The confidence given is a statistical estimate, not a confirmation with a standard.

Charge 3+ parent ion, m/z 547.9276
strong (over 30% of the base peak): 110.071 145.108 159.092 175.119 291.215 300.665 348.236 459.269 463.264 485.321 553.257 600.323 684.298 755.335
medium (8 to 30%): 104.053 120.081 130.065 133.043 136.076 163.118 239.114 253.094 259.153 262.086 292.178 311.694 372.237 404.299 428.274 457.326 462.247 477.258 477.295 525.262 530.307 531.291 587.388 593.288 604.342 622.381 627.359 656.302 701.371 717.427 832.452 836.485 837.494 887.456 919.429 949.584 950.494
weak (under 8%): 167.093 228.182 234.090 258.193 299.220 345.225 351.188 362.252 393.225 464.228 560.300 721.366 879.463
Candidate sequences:
1. (itraq4)-FTC(cam)MAWTHDGK(itraq4): 0.99
PTMs: an iTRAQ 4-plex tag on the N-terminus, carbamidomethylation on C3 and an iTRAQ 4-plex tag on K11 | Molecular formula: C67[13C]6H108N18[15N]2O19S2 | Monoisotopic mass: 1640.7683 Da | Mass error: -4.5 ppm | Matched intensity: 59% | Cleavages seen: 10 of 10 | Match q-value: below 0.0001 | Species: Mus musculus
Ions assigned:
y1	291.22
y2	348.24
y3	463.26
y4	600.32
y4^2	300.67
y5	701.37
y5^2	351.19
y6	887.46
b1	292.18
b2	393.23
b3	553.26
b4	684.30
b5	755.34
a3	525.26
a4	656.30
int TC(cam)-CO	234.09
int TH	239.11
int HD	253.09
int TC(cam)	262.09
imm M	104.05
imm H	110.07
imm F	120.08
imm C(cam)	133.04
imm W	159.09
intact tag	145.11

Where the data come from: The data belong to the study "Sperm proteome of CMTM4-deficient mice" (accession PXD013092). Taxon: Mus musculus. Sample details: material: sperm; itraq mix: Cmtm4 knockout and wild type. Protease used: trypsin. MS/MS acquired on Q Exactive.